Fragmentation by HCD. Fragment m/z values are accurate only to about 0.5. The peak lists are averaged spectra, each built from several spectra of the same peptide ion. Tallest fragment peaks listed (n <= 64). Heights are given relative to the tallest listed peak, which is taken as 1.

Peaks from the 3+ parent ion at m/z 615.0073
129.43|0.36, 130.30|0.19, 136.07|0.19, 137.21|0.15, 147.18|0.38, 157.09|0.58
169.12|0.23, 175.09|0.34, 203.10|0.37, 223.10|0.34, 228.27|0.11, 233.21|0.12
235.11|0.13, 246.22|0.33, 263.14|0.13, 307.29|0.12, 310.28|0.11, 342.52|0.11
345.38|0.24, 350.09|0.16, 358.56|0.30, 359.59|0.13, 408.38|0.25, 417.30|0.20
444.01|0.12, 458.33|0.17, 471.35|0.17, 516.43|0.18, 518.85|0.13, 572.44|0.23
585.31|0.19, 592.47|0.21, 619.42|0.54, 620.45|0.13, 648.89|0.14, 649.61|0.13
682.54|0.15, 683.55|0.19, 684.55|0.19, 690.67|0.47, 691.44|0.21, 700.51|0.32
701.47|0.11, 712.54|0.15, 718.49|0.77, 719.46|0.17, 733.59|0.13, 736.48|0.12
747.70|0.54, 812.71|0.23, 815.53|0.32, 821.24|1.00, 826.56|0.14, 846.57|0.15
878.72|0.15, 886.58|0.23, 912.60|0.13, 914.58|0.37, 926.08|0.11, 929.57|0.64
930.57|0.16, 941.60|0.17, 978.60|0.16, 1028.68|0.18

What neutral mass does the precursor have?
From (m/z − 1.00728) × 3 we get 1842.000 Da.

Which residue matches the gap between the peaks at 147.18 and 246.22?
A difference of 99.04 is observed; it matches valine (V), residue mass 99.07.

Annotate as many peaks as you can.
{"y1": 147.18, "a2": 175.09, "b2": 203.10, "y2-18": 228.27, "y2": 246.22, "b5(2+)": 310.28, "y3": 345.38, "b7(2+) or y7(2+)": 408.38, "y5": 572.44, "b5": 619.42, "b5 M+1": 620.45, "b12-18(2+)": 684.55, "y12(2+)": 690.67, "y6": 700.51, "b6": 718.49, "b6 M+1": 719.46, "y13(2+)": 747.70, "y7 or b7": 815.53, "y14(2+)": 821.24, "y15(2+)": 878.72, "b8": 914.58, "y8": 929.57, "y8 M+1": 930.57, "y9 or b9": 1028.68}

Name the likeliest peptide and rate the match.
SDFIRVPVNDQNLVVK
Match confidence: very strong, 99%

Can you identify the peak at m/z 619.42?
The ion b5 accounts for m/z 619.42: the first 5 residues (SDFIR), charge 1+.

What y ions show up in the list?
y1, y2, y3, y5, y6, y8, y12, y13, y14 and y15.

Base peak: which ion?
m/z 821.24 represents y14(2+), namely the last 14 residues (FIRVPVNDQNLVVK), charge 2+.

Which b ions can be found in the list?
b2, b5, b6 and b8.